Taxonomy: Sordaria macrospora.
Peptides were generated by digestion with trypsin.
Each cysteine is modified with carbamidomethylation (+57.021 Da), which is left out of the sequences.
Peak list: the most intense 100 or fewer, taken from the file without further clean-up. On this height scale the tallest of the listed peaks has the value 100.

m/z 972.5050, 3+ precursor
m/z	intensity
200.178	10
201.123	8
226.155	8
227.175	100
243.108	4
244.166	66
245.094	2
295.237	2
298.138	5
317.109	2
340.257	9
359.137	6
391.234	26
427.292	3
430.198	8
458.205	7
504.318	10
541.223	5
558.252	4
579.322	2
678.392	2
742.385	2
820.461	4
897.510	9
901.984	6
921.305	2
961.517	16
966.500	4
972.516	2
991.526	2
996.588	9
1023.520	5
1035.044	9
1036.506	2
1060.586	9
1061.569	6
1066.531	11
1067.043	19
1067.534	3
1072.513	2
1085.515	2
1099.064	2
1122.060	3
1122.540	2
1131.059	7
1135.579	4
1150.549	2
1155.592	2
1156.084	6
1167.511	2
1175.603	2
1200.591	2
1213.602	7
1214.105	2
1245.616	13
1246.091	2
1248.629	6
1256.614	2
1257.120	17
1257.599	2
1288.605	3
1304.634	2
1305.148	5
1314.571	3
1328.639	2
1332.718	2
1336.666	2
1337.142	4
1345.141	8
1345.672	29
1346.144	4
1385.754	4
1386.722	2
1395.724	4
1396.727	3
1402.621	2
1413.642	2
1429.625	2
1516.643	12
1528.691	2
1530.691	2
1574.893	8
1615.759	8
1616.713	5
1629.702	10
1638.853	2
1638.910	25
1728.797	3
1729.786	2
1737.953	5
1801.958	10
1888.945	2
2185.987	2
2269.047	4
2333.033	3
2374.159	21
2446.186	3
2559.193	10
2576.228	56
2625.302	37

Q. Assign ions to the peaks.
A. y2+ (244.166), y3+ (391.234), y4+ (504.318), y8+ (961.517), y9+ (1060.586), y10+ (1175.603), y12+ (1385.754), y14+ (1638.910), y15+ (1801.958), y18++ (1066.531), y20+ (2374.159), y22+ (2576.228), y22++ (1288.605), y23++ (1345.141), b2+ (227.175), b3+ (340.257), b4+ (427.292), b23++ (1336.666), y2-H2O+ (226.155), y9-CH4SO+ (996.588), y14-CH4SO+ (1574.893), y19-NH3++ (1122.060), y22-NH3+ (2559.193), prec-H2O+++ (966.500), int. LS (201.123), int. NQ (243.108), int. PM[+15.9949] (245.094), int. SDN (317.109), int. PM[+15.9949]N (359.137), int. VPM[+15.9949]N (458.205), int. PRPID (579.322), int. PRPIDV (678.392)

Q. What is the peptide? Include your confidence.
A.
1. LILSDNQSNEYPRPIDVPM[+15.9949]NVLFPK (prob. 99%)

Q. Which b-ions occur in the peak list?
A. b2, b3, b4 and b23.

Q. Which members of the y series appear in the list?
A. y2, y3, y4, y8, y9, y10, y12, y14, y15, y18, y20, y22 and y23.

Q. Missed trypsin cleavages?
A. No missed sites.

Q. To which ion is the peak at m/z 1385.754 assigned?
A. The identity of the m/z 1385.754 peak is y12+: the last 12 residues (PIDVPMNVLFPK), charge 1+.